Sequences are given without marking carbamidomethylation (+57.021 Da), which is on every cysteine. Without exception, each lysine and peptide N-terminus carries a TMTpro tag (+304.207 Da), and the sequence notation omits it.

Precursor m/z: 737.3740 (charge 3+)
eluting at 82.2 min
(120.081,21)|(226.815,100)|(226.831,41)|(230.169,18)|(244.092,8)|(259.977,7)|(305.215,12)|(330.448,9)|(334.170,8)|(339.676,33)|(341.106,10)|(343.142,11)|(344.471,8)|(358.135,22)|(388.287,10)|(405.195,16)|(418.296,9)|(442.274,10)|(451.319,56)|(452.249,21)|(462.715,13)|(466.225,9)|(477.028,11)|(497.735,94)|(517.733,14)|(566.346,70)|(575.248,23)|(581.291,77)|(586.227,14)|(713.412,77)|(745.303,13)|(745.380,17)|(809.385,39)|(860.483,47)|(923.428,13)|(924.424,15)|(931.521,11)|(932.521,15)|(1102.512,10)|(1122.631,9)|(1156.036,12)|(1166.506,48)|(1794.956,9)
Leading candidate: M[Oxidation]EPMNAGDLAFFDK
Chance of being right: 50%
Also possible: M[Oxidation]EPMNAGDIAFFDK [50%]
Mass alone cannot separate the I and L versions.
Precursor neutral mass: 2209.100 Da
Peak annotations for the leading candidate: {"120.081": "F immonium", "244.092": "internal AGD", "305.215": "tag ion", "343.142": "internal PMN", "358.135": "internal NAGD", "451.319": "y1", "452.249": "b1", "566.346": "y2", "581.291": "b2", "586.227": "internal PMNAGD", "713.412": "y3", "809.385": "b4", "860.483": "y4", "923.428": "b5", "924.424": "b5 isotope", "931.521": "y5", "1102.512": "b8-CH4SO", "1166.506": "b8"}

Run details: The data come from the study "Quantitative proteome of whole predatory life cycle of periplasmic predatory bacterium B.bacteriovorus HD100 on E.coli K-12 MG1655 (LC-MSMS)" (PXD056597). The sample analysed here came from Bdellovibrio bacteriovorus HD100. Conditions of this sample: strain: HD100 and K-12 MG1655; material: cell pellet; genotype: wild type; medium: Ca/HEPES buffer. Protease: trypsin. Spectra were acquired on Orbitrap Fusion Lumos.